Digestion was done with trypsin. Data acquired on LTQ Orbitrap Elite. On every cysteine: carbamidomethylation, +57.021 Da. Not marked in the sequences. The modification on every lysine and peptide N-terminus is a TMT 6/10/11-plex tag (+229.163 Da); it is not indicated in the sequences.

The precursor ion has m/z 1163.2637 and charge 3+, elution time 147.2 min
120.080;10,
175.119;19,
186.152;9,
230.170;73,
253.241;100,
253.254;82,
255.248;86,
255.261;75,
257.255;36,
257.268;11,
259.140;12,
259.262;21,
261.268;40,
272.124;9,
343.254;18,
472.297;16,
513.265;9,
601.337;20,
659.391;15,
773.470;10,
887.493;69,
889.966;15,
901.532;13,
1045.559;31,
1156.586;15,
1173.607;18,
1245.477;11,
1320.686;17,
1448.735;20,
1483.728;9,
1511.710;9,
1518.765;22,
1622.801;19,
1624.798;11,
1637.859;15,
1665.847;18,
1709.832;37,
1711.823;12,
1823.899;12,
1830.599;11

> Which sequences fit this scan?
LEEMKEEGNFLSSSQFQSAPSSLQVTR
How sure: almost certain

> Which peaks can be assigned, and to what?
cleaved tag 230.170
y8 887.493
y16 1709.832
y10 1045.559
b9 1518.765
y13 1448.735
b3 601.337
y1 175.119
y15 1622.801
y11 1173.607
b10 1665.847
b1 343.254
y12 1320.686
b2 472.297
a10 1637.859
y11-NH3 1156.586
b11++ 889.966
y2-NH3 259.140
F immonium 120.080
internal-PSSLQ 513.265
internal-PSS 272.124

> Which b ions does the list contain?
b1, b2, b3, b9, b10 and b11.

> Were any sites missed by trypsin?
1 missed: after K5.

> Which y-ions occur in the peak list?
y1, y8, y10, y11, y12, y13, y15 and y16.

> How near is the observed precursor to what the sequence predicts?
The deviation from the calculated m/z of 1163.2642 is -0.4 ppm.